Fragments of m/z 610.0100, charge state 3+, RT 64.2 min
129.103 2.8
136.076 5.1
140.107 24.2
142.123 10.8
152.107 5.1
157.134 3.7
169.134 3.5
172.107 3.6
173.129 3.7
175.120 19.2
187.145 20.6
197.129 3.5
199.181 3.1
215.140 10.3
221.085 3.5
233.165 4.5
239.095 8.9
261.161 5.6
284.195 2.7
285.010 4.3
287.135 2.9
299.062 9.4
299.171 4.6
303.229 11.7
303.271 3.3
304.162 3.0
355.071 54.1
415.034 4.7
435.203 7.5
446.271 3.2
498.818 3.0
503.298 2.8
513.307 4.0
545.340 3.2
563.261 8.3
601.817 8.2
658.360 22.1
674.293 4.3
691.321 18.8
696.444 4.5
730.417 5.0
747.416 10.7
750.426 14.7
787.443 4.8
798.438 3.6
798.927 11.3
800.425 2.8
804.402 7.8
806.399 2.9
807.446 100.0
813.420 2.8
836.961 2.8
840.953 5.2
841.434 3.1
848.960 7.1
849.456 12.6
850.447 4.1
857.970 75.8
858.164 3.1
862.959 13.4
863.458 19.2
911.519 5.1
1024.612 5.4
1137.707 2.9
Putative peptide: LTNK(+56.03)IRELLQQMER - 90%
Monoisotopic mass: 1827.0037 Da; Explained intensity: 58%; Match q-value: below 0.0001; Protein: Glutathione S-transferase LANCL1 (LANCL1, O43813); Precursor neutral mass: 1827.008 Da; Order not shown by the fragments: R6-E7
Annotation: 175.120 (y1); 187.145 (a2); 197.129 (b2-H2O); 215.140 (b2); 287.135 (y2-NH3); 299.171 (internal NK(+56.03)); 304.162 (y2); 435.203 (y3); 513.307 (b4); 563.261 (y4); 601.817 (y9++); 658.360 (y10++); 674.293 (y5-NH3); 691.321 (y5); 750.426 (y11++); 798.438 (y12-H2O++); 798.927 (y12-NH3++); 804.402 (y6); 807.446 (y12++); 848.960 (y13-H2O++); 849.456 (y13-NH3++); 857.970 (y13++); 911.519 (b7); 1024.612 (b8); 1137.707 (b9)

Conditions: Sample organism: Homo sapiens. The sample: strain: U2OS; material: cells (histone gel bands from total extract). Proteins were cut into peptides with trypsin. Measured on Q Exactive HF (HCD).